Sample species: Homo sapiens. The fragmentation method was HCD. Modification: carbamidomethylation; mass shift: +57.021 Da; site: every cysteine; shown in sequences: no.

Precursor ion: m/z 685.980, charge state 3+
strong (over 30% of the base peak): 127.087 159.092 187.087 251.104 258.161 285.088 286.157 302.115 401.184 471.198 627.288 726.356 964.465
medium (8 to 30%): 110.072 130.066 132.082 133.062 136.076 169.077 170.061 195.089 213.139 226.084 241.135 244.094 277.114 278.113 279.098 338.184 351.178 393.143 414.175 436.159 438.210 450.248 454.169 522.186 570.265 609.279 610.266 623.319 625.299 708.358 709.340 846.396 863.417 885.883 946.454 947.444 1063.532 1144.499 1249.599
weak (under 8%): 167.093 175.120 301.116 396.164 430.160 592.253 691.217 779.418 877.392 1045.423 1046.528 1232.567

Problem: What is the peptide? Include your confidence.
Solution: VWDYNEGEVTHVGVGHSGN
Probability: 99%
Close rivals: none close

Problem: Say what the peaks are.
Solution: 133.062 [y1], 277.114 [y3], 414.175 [y4], 471.198 [y5], 570.265 [y6], 627.288 [y7], 726.356 [y8], 863.417 [y9], 964.465 [y10], 1063.532 [y11], 1249.599 [y13], 625.299 [y13++], 286.157 [b2], 401.184 [b3], 396.164 [y4-H2O], 454.169 [y5-NH3], 609.279 [y7-H2O], 610.266 [y7-NH3], 846.396 [y9-NH3], 946.454 [y10-H2O], 947.444 [y10-NH3], 1232.567 [y13-NH3], 258.161 [a2], 167.093 [int. GH-CO], 195.089 [int. GH], 226.084 [int. NE-H2O], 244.094 [int. NE], 251.104 [int. DY-CO], 278.113 [int. YN], 279.098 [int. DY], 301.116 [int. NEG], 302.115 [int. WD], 338.184 [int. VTH], 351.178 [int. GVGH], 393.143 [int. DYN], 430.160 [int. NEGE], 522.186 [int. DYNE], 110.072 [immonium H], 136.076 [immonium Y], 159.092 [immonium W]

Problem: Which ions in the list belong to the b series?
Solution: b2 and b3.